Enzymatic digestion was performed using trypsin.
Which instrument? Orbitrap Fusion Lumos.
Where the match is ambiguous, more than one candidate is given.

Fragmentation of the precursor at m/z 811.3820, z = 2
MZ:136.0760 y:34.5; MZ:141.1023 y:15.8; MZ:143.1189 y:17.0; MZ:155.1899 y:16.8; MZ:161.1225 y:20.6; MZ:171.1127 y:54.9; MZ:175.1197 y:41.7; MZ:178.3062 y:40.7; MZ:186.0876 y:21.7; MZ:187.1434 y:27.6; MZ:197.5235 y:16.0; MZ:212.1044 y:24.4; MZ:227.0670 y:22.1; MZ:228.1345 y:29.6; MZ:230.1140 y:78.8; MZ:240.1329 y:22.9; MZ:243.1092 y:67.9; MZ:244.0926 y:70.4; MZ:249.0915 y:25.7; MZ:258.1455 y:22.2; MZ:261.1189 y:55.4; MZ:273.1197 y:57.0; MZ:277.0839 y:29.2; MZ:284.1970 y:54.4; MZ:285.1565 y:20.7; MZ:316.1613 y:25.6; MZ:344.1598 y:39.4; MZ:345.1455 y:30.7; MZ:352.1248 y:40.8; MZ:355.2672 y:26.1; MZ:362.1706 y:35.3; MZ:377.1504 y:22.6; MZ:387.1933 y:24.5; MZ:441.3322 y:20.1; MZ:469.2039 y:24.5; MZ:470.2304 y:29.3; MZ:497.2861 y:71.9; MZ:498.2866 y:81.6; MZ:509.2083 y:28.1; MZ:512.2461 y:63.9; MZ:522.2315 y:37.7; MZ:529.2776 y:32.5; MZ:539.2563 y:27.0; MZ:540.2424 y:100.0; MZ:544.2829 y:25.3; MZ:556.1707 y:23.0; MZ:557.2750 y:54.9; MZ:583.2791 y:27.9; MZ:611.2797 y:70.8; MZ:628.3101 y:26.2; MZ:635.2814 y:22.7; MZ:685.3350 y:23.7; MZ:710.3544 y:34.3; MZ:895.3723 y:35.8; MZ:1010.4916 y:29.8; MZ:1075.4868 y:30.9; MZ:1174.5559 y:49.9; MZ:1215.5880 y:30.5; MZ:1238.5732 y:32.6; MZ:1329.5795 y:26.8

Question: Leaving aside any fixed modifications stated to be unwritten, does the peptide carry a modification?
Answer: Yes, this peptide carries oxidation on M14.

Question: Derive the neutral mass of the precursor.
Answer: Subtract 1.00728 from the m/z and multiply the result by 2: 1620.749 Da.

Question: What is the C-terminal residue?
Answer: Asparagine, written N.

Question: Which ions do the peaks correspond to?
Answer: 261.1189 [y2]; 362.1706 [y3]; 509.2083 [y4]; 895.3723 [y8]; 273.1197 [b3]; 344.1598 [b4]; 557.2750 [b7]; 628.3101 [b8]; 243.1092 [y2-H2O]; 244.0926 [y2-NH3]; 345.1455 [y3-NH3]; 539.2563 [b7-H2O]; 540.2424 [b7-NH3]; 611.2797 [b8-NH3]; 710.3544 [b9-NH3]; 529.2776 [a7]; 186.0876 [internal-AGG]; 228.1345 [internal-GVA]; 258.1455 [internal-AVS]; 285.1565 [internal-AGGV]; 377.1504 [internal-M(ox)TQ]; 387.1933 [internal-SGLE]

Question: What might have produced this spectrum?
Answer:
#1 ASNAGGVAVSGLEM(ox)TQN | 0.99